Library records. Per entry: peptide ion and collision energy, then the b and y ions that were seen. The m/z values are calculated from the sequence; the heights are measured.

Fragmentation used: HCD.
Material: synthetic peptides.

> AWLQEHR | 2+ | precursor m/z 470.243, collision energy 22
175.119	76	y1
258.124	694	b2
285.143	13	y4^2+
312.178	99	y2
341.685	348	y5^2+
371.208	96	b3
434.725	306	y6^2+
441.220	137	y3
569.279	543	y4
628.309	13	b5
682.363	999	y5
765.368	35	b6

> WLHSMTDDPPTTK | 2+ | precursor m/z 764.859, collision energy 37
147.113	50	y1
248.160	66	y2
349.208	40	y3
387.187	9	y7^2+
437.230	150	b3
446.261	153	y4
524.262	31	b4
543.314	999	y5
615.277	15	y11^2+
655.302	10	b5
658.341	11	y6
871.377	10	b7
986.404	64	b8
1005.456	27	y9
1092.488	49	y10

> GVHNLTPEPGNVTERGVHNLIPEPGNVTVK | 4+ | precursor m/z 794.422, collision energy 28
147.113	31	y1
157.097	16	b2
246.181	14	y2
294.156	153	b3
347.229	30	y3
357.711	51	y7^2+
360.195	15	b7^2+
408.199	117	b4
446.297	13	y4
470.759	128	y9^2+
521.283	177	b5
608.309	29	b12^2+
617.362	10	y6
622.331	162	b6
632.322	180	b18^3+
670.336	661	b19^3+
708.031	262	b20^3+
714.414	569	y7
723.355	11	b14^2+
745.726	31	b21^3+
776.420	52	y22^3+
801.405	99	b15^2+
829.916	11	b16^2+
843.457	40	y8
848.426	88	b8
851.786	19	y24^3+
872.449	15	b25^3+
879.450	110	b17^2+
885.468	17	y25^3+
910.463	17	b26^3+
940.510	999	y9
943.486	31	b27^3+
947.980	64	b18^2+
980.534	16	y18^2+
1005.001	40	b19^2+
1053.594	63	y10
1061.543	57	b20^2+
1115.601	19	y21^2+
1118.085	56	b21^2+
1164.127	26	y22^2+

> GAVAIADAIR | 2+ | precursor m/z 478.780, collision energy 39
129.066	117	b2
175.119	589	y1
228.134	836	b3
288.203	68	y2
299.171	270	b4
359.240	879	y3
474.267	292	y4
545.304	999	y5
658.388	757	y6
729.425	975	y7
828.494	79	y8

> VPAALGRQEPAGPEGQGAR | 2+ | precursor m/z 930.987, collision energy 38
175.119	342	y1
197.128	211	b2
268.166	167	b3
303.178	69	y3
339.203	239	b4
488.258	434	y5
665.409	145	b7
687.362	61	b14^2+
714.353	111	y7
761.890	82	y15^2+
771.374	239	y8
793.468	84	b8
842.411	65	y9
881.453	65	y18^2+
939.464	999	y10
1068.507	133	y11
1090.600	113	b11
1147.622	125	b12
1196.565	194	y12
1373.717	129	b14
1686.856	62	b18

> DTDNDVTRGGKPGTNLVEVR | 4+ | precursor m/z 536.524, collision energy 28
175.119	13	y1
217.082	105	b2
274.187	82	y2
308.195	3	y5^2+
332.109	5	b3
403.230	55	y3
461.600	16	y13^3+
492.777	40	y9^2+
495.283	35	y14^3+
502.298	57	y4
528.306	62	y15^3+
566.648	79	y16^3+
604.662	260	y17^3+
613.846	11	y12^2+
615.382	12	y5
643.005	999	y18^3+
676.687	56	y19^3+
729.425	10	y6
764.853	8	b15^2+
821.395	7	b16^2+
984.547	13	y9

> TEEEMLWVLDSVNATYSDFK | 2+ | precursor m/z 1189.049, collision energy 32
147.113	102	y1
231.098	502	b2
294.181	421	y2
360.140	476	b3
409.208	183	y3
489.183	771	b4
496.240	551	y4
620.223	546	b5
659.304	602	y5
733.307	622	b6
760.351	540	y6
831.388	331	y7
919.387	429	b7
945.431	703	y8
1018.455	309	b8
1044.500	210	y9
1131.532	599	y10
1131.539	599	b9
1246.559	759	y11
1246.566	759	b10
1333.598	11	b11
1359.643	999	y12
1458.711	609	y13
1644.790	336	y14
1757.875	67	y15